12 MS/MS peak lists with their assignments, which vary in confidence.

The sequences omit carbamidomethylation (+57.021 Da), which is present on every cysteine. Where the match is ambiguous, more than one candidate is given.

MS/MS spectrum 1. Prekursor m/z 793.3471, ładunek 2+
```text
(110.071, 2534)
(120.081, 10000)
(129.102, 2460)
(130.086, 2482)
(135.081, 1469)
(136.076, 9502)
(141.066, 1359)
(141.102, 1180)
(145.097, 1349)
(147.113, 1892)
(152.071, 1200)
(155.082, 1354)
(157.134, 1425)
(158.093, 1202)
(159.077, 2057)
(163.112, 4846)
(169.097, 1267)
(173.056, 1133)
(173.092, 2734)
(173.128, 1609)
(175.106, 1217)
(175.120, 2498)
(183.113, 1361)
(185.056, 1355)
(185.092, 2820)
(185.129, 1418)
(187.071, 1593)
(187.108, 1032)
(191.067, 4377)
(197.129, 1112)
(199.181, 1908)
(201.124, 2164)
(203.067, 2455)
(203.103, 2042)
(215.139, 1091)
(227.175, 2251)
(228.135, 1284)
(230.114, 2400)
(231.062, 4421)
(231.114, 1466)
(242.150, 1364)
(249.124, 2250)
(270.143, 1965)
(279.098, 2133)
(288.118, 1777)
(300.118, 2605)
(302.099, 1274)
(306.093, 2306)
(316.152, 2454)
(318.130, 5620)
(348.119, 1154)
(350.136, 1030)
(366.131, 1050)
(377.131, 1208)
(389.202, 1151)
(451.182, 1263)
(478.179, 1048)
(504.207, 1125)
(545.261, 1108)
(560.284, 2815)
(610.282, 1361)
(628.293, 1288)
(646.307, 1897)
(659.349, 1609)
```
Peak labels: y2 (191.07); y3 (306.09); y4 (377.13); y5 (478.18); b2 (203.10); b3 (318.13); b7 (646.31); y2-H2O (173.06); b2-H2O (185.09); b3-H2O (300.12); b7-H2O (628.29); a2 (175.11); internal TGA (230.11); internal GAI (242.15); internal TAD (288.12); internal ADD (302.10); internal TDV (316.15); internal SDF (350.14); internal SDFT (451.18); Imm-F (120.08)
Peptide call: TTDVTGAISDFTADDG
Estimated probability: 90%
Other candidates: none
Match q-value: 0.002

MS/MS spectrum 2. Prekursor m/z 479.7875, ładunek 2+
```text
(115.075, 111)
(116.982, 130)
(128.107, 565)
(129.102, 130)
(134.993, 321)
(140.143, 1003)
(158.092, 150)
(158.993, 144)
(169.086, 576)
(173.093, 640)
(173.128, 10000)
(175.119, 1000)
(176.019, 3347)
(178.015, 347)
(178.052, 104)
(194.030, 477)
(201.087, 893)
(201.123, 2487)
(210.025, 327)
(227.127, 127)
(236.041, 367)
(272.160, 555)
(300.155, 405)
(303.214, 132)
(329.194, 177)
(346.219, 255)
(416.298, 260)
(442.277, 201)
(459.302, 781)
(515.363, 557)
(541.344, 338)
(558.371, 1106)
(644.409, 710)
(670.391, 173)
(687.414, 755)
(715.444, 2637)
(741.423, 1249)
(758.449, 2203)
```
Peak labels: y1 (175.12); y2 (346.22); y3 (459.30); y4 (558.37); y5 (687.41); y6 (758.45); b2 (201.12); b3 (272.16); y1-NH3 (158.09); y2-NH3 (329.19); y3-NH3 (442.28); y4-NH3 (541.34); y5-NH3 (670.39); y6-NH3 (741.42); a2 (173.13); internal AE-CO (173.09); internal AE (201.09); internal AEV (300.16)
Peptide call: SIAEVLK(carb)R
Estimated probability: 90%
Other candidates: none
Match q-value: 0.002

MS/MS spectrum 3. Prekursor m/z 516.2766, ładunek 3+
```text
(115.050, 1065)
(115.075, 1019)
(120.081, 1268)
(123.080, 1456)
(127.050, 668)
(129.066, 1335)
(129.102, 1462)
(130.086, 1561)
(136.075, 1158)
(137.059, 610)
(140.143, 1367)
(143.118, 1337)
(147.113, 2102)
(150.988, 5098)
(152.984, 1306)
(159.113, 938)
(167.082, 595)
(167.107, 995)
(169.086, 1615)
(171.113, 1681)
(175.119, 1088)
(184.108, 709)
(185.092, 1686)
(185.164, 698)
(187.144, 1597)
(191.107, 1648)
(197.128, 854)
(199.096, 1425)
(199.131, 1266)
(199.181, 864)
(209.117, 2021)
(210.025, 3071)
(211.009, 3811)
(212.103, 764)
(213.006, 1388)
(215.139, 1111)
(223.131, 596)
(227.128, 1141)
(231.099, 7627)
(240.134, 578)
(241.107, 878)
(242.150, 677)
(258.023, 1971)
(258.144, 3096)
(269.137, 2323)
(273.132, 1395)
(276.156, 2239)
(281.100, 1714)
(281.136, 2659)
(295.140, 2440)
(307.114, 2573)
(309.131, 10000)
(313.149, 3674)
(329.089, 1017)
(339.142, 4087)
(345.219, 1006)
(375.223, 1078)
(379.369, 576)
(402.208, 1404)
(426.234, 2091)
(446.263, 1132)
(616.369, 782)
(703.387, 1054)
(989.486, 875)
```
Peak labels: y1 (147.11); y2 (276.16); y3 (375.22); y4 (446.26); y6 (616.37); y7 (703.39); y11 (989.49); b2 (129.07); y1-H2O (129.10); y1-NH3 (130.09); y2-H2O (258.14); b3-H2O (212.10); b4-H2O (313.15); b5-H2O (426.23)
Peptide call: GATTIIGGGDSVAAVEK isolated at M+1
Estimated probability: 99%
Other candidates: none
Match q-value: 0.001

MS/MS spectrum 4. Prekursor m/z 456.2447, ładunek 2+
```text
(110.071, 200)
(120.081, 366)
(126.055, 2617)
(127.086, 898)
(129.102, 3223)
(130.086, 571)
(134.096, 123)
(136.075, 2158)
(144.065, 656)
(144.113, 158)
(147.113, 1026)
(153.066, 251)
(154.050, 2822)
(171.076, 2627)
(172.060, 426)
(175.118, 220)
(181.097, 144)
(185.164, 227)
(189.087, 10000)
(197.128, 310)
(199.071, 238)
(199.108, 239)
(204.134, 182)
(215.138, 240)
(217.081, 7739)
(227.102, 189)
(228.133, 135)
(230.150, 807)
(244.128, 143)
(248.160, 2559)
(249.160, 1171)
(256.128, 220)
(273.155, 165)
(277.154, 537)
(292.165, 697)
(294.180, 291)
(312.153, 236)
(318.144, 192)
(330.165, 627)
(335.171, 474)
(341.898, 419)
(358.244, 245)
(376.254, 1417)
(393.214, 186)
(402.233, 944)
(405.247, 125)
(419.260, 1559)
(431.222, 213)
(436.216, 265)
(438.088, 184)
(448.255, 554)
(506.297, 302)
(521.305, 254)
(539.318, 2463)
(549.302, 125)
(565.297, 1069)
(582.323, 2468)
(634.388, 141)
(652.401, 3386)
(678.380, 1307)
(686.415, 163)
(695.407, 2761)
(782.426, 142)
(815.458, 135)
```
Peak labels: y1 (147.11); y2 (248.16); y3 (419.26); y4 (582.32); y5 (695.41); b2 (217.08); b3 (330.17); y1-H2O (129.10); y1-NH3 (130.09); y2-H2O (230.15); y3-NH3 (402.23); y4-NH3 (565.30); y5-NH3 (678.38); b2-H2O (199.07); b3-H2O (312.15); a2 (189.09); internal LY-CO (249.16); internal K(carb)T (273.16); internal LY (277.15); internal YK(carb) (335.17); internal YK(carb)T (436.22); internal LYK(carb) (448.26); internal LYK(carb)T (549.30); Imm-Y (136.08)
Peptide call: SELYK(carb)TK
Estimated probability: 90%
Other candidates: none
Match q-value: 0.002

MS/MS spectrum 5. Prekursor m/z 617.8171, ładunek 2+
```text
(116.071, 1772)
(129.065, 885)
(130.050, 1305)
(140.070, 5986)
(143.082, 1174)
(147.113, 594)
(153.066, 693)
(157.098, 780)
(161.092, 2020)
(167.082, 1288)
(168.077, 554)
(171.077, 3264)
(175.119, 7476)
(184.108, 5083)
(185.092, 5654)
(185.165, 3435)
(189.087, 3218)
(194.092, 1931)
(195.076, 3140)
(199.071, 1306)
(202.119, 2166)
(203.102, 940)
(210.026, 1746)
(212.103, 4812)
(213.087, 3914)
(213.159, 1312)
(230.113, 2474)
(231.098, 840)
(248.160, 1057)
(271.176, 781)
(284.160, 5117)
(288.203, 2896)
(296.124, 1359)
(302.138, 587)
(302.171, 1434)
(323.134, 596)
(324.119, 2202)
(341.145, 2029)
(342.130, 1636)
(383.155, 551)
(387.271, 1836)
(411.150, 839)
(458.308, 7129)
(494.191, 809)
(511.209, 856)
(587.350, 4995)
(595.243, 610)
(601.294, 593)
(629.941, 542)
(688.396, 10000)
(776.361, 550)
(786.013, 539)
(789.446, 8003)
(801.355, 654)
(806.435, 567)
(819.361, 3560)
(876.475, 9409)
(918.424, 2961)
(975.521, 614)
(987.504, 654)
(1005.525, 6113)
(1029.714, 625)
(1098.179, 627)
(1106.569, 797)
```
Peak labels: y1 (175.12); y2 (288.20); y3 (387.27); y4 (458.31); y5 (587.35); y6 (688.40); y7 (789.45); y8 (876.48); y9 (1005.53); y10 (1106.57); b2 (230.11); y2-NH3 (271.18); y9-H2O (987.50); b2-H2O (212.10); b2-NH3 (213.09); b3-H2O (341.15); b3-NH3 (342.13); a2 (202.12); internal ST-CO (161.09); internal ST-H2O (171.08); internal TT-H2O (185.09); internal VI-CO (185.17); internal ST (189.09); internal TT (203.10); internal VI (213.16); internal TE (231.10)
Peptide call: QTESTTQ(deam)AVIR
Estimated probability: 99%
Other candidates: none
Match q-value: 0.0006

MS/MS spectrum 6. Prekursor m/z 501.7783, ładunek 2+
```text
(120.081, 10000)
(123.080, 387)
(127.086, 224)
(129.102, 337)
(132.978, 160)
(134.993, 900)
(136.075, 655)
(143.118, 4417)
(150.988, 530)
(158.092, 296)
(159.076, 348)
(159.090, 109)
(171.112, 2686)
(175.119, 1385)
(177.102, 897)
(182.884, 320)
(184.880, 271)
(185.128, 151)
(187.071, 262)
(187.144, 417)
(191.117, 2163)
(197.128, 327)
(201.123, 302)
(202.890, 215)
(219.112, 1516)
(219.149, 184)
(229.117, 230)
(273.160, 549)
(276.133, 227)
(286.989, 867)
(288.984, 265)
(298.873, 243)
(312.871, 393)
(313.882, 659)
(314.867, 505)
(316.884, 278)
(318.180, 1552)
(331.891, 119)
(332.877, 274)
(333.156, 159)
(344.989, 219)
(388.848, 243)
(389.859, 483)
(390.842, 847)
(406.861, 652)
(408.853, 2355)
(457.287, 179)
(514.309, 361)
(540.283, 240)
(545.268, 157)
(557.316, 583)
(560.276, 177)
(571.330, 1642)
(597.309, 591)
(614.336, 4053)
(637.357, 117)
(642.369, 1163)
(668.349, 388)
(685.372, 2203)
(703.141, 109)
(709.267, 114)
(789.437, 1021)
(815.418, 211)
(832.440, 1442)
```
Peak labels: y1 (175.12); y5 (557.32); y6 (614.34); y7 (685.37); y8 (832.44); b2 (171.11); b3 (318.18); y1-NH3 (158.09); y5-NH3 (540.28); y6-NH3 (597.31); y7-NH3 (668.35); y8-NH3 (815.42); a2 (143.12); internal FA-CO (191.12); internal FA (219.11); internal FAG (276.13); internal FAGG (333.16); Imm-F (120.08)
Peptide call: AVFAGGPGK(carb)R
Estimated probability: 70%
Other candidates: none

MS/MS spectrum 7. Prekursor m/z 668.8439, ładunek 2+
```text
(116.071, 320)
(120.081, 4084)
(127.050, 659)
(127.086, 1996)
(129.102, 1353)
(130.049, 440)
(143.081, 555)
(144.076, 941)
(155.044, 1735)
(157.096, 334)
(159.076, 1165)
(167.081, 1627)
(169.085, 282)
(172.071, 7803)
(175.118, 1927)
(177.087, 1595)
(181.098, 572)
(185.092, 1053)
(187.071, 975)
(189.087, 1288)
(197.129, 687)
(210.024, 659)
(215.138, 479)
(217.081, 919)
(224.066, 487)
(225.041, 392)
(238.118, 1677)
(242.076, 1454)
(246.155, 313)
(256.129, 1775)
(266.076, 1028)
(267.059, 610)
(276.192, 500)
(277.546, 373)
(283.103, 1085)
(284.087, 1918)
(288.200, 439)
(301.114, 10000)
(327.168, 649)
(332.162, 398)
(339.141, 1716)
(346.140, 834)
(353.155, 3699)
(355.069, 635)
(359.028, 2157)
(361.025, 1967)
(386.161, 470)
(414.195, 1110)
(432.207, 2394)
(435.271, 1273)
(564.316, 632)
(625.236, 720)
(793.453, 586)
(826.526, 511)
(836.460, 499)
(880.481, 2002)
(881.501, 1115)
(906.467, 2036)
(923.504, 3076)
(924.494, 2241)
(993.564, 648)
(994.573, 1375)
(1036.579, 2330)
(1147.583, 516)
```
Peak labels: y1 (175.12); y2 (288.20); y3 (435.27); y4 (564.32); y6 (836.46); y7 (923.50); y8 (1036.58); b2 (172.07); b3 (301.11); b4 (414.20); y7-NH3 (906.47); b2-NH3 (155.04); b3-H2O (283.10); b3-NH3 (284.09); a2 (144.08); internal GE-CO (159.08); internal GE (187.07); internal ST (189.09); Imm-F (120.08)
Peptide call: NGEISTK(carb)EFIR
Estimated probability: 90%
Other candidates: none
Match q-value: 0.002

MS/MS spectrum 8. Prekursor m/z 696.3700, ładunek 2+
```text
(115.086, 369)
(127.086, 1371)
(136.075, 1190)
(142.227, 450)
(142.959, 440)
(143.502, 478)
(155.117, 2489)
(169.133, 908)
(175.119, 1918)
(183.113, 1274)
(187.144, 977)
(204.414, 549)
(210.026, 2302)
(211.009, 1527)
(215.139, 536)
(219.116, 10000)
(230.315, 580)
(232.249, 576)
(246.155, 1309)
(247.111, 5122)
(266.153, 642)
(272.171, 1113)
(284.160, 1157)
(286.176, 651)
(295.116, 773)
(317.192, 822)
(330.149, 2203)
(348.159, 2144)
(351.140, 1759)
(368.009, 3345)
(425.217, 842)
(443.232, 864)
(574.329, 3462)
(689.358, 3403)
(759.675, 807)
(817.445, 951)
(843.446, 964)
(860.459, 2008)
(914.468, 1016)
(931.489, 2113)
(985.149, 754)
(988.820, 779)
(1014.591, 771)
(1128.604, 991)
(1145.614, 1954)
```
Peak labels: y1 (175.12); y2 (246.16); y3 (317.19); y6 (574.33); y7 (689.36); y8 (860.46); y9 (931.49); y11 (1145.61); b2 (247.11); b3 (348.16); y9-NH3 (914.47); y11-NH3 (1128.60); b2-CH4SO (183.11); b3-CH4SO (284.16); b3-H2O (330.15); b4-H2O (443.23); a2 (219.12); internal TL-CO (187.14); internal TL (215.14); internal TLA (286.18)
Peptide call: M(ox)VTLAK(carb)DGSLAAR
Estimated probability: 90%
Other candidates: none
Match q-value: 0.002

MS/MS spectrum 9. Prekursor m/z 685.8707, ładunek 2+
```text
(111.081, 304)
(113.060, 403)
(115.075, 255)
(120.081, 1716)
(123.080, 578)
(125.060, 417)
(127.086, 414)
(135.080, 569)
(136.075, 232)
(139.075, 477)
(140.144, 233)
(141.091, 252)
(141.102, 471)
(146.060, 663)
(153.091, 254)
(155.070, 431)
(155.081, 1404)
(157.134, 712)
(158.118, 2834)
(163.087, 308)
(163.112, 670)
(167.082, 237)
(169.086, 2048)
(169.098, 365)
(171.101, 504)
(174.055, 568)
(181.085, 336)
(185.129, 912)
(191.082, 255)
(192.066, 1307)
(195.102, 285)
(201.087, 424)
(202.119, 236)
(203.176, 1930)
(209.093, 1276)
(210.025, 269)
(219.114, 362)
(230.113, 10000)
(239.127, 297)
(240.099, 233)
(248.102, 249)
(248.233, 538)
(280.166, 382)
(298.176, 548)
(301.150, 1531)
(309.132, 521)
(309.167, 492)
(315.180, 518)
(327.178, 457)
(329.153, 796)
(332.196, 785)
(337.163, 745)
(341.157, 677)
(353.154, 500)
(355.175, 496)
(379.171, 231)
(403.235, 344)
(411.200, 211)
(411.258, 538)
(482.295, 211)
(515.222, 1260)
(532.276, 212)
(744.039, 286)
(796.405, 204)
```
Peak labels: y3 (230.11); y4 (301.15); b2 (185.13); b3 (332.20); b4 (403.24); b5 (532.28); a2 (157.13); internal PSL-H2O (280.17); internal PSL (298.18); internal PSLI (411.26); internal PSLIA (482.30); Imm-F (120.08)
Peptide call: ALFAEQPSLIAPGG
Estimated probability: 60%
Other candidates: none

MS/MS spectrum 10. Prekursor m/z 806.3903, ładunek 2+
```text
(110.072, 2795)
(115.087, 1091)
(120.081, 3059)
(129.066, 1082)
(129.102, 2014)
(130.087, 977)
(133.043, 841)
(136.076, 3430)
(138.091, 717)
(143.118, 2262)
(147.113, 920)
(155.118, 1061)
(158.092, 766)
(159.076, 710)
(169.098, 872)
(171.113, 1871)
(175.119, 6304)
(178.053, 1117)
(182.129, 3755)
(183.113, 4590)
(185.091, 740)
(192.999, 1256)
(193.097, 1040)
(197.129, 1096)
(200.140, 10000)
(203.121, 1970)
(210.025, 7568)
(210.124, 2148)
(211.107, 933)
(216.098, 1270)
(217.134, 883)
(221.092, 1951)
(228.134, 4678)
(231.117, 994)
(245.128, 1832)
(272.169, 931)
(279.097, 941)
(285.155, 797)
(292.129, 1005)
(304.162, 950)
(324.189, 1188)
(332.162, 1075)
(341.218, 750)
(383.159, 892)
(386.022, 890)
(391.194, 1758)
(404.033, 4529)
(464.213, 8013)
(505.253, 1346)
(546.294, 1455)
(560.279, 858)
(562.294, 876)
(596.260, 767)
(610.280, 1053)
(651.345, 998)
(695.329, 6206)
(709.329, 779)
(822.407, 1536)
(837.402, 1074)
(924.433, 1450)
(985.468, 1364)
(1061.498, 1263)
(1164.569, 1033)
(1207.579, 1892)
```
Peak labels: y1 (175.12); y2 (304.16); y3 (391.19); y4 (562.29); y5 (709.33); y6 (822.41); y7 (985.47); b2 (228.13); b3 (341.22); y1-NH3 (158.09); b2-H2O (210.12); b2-NH3 (211.11); b3-NH3 (324.19); b6-NH3 (610.28); a2 (200.14); internal LGN (285.16); Imm-Y (136.08)
Peptide call: QVLGNDYIM(ox)K(carb)SER
Estimated probability: 90%
Other candidates: none
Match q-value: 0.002

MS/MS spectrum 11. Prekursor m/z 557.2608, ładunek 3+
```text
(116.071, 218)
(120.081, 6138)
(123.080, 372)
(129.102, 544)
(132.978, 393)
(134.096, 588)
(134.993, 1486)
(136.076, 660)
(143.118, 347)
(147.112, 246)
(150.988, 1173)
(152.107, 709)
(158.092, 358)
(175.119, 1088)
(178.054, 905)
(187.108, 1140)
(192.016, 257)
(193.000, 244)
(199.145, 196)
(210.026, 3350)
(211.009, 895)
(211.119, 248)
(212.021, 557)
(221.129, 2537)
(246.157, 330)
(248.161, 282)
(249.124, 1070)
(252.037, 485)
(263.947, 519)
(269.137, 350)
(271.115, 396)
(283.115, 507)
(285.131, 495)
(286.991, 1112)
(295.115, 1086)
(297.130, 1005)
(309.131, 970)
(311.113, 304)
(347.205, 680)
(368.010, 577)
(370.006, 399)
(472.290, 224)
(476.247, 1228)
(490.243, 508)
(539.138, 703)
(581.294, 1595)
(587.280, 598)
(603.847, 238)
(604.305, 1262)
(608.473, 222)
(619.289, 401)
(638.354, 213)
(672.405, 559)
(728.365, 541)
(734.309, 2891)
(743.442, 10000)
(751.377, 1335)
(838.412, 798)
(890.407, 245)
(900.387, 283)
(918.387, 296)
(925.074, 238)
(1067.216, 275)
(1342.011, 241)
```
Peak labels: y1 (175.12); y2 (246.16); y3 (347.21); y4 (476.25); y5 (604.31); y6 (751.38); y7 (838.41); b4 (490.24); b5 (619.29); b6 (734.31); b8 (918.39); y1-NH3 (158.09); y5-NH3 (587.28); b2-NH3 (211.12); b8-H2O (900.39); a8 (890.41); Imm-F (120.08)
Peptide call: ARFDEDPSFQETAR isolated at M+1
Estimated probability: 99%
Other candidates: none
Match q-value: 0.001

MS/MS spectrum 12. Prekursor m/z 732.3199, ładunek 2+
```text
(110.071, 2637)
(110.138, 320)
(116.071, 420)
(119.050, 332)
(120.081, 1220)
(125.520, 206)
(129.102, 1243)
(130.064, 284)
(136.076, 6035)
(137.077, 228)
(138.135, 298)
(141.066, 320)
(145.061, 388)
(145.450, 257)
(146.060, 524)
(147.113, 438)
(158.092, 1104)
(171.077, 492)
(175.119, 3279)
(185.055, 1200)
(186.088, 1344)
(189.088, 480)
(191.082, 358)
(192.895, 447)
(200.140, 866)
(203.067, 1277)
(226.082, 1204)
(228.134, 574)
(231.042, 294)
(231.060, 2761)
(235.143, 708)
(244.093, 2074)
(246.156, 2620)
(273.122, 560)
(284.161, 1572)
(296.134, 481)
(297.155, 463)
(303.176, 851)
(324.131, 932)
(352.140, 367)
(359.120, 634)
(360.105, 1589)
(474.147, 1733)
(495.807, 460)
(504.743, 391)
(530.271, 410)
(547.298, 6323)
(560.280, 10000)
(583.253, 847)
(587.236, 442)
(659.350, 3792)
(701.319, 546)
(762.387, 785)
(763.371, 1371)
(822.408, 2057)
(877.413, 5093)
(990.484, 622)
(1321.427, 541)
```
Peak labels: y1 (175.12); y2 (303.18); y4 (547.30); y6 (763.37); y7 (877.41); y8 (990.48); b2 (231.06); b3 (360.11); b4 (474.15); b5 (587.24); y1-NH3 (158.09); y4-NH3 (530.27); a2 (203.07); internal DEN (359.12); Imm-F (120.08)
Peptide call: DDENINSQ(deam)PFQR
Estimated probability: 70%
Other candidates: DDENIN(deam)SQPFQR (prob. 30%)

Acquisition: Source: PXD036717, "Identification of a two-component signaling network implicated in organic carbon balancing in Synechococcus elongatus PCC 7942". Biological source: Synechococcus elongatus PCC 7942 = FACHB-805. Digestion protease: trypsin. Which instrument? Q Exactive. Multiply charged fragments may be listed at their singly charged m/z, since the data were charge-deconvoluted.